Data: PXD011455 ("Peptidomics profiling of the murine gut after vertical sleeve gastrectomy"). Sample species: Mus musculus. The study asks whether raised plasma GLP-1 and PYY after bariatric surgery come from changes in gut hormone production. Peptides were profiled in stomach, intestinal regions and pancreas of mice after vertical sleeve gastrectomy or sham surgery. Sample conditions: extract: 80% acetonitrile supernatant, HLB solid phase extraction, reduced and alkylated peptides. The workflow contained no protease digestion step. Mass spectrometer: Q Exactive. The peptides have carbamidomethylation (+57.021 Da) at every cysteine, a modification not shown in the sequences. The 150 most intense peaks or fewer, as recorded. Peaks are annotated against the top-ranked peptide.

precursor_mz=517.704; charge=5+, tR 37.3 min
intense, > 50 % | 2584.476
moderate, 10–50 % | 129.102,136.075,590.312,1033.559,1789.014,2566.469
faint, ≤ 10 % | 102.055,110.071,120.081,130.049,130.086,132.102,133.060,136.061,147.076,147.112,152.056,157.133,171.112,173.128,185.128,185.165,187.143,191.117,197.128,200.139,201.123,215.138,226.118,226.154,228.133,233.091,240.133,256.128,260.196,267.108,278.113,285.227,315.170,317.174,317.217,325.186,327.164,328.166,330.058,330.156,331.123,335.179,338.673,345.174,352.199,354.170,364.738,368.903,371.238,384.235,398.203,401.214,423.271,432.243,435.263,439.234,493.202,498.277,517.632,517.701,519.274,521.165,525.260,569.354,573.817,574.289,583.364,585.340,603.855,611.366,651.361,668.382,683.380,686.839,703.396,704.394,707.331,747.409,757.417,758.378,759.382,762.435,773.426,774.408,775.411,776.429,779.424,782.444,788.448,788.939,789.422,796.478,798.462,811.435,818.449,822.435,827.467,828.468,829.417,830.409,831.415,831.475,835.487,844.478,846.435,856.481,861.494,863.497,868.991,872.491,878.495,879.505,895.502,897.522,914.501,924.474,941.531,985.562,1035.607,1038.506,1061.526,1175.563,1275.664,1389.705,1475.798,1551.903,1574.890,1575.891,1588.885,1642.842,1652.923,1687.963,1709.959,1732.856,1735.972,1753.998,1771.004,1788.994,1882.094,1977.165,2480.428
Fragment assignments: 147.112 y_1 +K, 260.196 y_2 +L, 317.217 y_3 +G, 432.243 y_4 +D, 590.312 y_6 +AS, 703.396 y_7 +I, 352.199 y_7^2, 1574.890 y_15, 1687.963 y_16 +L, 844.478 y_16^2, 1789.014 y_17 +T, 228.133 b_2 +NI, 384.235 b_3 +R, 498.277 b_4 +N, 611.366 b_5 +I, 668.382 b_6 +G, 796.478 b_7 +K, 897.522 b_8 +T, 798.462 b_14^2, 1753.998 b_16 +GT, 585.340 b_16^3, 1882.094 b_17 +K, 129.102 y_1-H2O, 130.086 y_1-NH3, 779.424 y_15-NH3^2, 835.487 y_16-H2O^2, 1771.004 y_17-H2O, 651.361 b_6-NH3, 879.505 b_8-H2O, 868.991 b_16-NH3^2, 1977.165 b_18-H2O, 200.139 a_2, 583.364 a_5, 517.701 parent^5, 2584.476 parent, 331.123 ASDG internal, 704.394 y_7 13C, 1575.891 y_15 13C
Proposed peptide: NIRNIGKTLVTRTQGTKIASDGLK
ID confidence: near certain, 99%
Modified residues: none
Chemical formula: C110H198N36O35
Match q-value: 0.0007
Protein: Small ribosomal subunit protein eS1 (Rps3a, P97351)
Neutral mass: 2583.484 Da
Order taken from the database: N1-I2, V10-Q14, G15-T16, A19-S20